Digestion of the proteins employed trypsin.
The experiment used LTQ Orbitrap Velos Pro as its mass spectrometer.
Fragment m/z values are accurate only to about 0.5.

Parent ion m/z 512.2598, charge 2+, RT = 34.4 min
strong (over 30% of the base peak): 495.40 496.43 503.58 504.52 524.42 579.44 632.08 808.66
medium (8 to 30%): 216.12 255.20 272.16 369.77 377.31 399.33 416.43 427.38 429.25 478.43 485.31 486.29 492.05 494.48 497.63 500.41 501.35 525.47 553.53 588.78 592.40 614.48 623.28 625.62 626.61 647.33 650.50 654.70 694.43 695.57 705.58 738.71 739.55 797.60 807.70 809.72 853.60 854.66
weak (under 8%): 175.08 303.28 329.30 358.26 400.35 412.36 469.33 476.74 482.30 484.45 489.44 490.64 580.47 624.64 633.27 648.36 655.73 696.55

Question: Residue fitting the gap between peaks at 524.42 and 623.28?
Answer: The spacing comes out at 98.86. That corresponds to valine (V), residue mass 99.07.

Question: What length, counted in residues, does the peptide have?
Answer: Residue count: 9.

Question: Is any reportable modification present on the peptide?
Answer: The answer is no.

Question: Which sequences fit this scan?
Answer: GITEVFSDR (almost certain)

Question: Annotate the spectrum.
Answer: 175.08: y1, 272.16: b3, 377.31: y3, 427.38: y7++, 482.30: b5-H2O, 500.41: b5, 503.58: parent-H2O++, 524.42: y4, 525.47: y4 isotope, 623.28: y5, 647.33: b6, 648.36: b6 isotope, 853.60: y7

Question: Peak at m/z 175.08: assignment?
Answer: Peak m/z 175.08 -> y1: the last residue (R), charge 1+.

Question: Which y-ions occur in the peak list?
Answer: y1, y3, y4, y5 and y7.

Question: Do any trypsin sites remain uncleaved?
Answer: Zero missed sites.

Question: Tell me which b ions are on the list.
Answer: b3, b5 and b6.